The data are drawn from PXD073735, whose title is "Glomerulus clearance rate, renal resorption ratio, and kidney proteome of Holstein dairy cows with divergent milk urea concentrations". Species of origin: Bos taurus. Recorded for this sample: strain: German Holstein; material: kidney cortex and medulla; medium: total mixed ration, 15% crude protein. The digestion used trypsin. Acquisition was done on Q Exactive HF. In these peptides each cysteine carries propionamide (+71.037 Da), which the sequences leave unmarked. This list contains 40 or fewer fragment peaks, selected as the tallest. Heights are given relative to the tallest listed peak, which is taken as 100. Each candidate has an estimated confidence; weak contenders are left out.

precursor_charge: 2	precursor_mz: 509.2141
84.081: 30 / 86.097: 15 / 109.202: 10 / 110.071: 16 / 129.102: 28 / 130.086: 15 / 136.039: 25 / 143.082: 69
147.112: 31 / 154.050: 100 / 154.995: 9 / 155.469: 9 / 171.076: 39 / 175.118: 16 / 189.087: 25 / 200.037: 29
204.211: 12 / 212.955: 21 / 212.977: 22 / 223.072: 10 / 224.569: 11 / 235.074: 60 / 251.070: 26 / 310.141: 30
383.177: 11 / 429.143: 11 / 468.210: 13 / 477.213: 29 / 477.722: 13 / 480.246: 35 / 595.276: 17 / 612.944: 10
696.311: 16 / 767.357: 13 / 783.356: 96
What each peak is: 783.356 -> y7; 235.074 -> b2; 171.076 -> b2-CH4SO; 480.246 -> y4; 147.112 -> y1; 310.141 -> y2; 84.081 -> imm(K-NH3); 477.213 -> prec-CH4SO^2; 129.102 -> y1-H2O; 595.276 -> y5; 696.311 -> y6; 86.097 -> imm(L/I); 130.086 -> y1-NH3; 383.177 -> y7-H2O^2
Sequences that fit:
#1 SM[Oxidation]STDGLM[Dioxidation]K [90%]
Modifications: oxidation on M2 and dioxidation on M8
Matched intensity: 49%
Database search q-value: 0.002
Protein: Citrate synthase, mitochondrial (CS, Q29RK1)
Residues the ladder does not order: S1-M2, G6-L7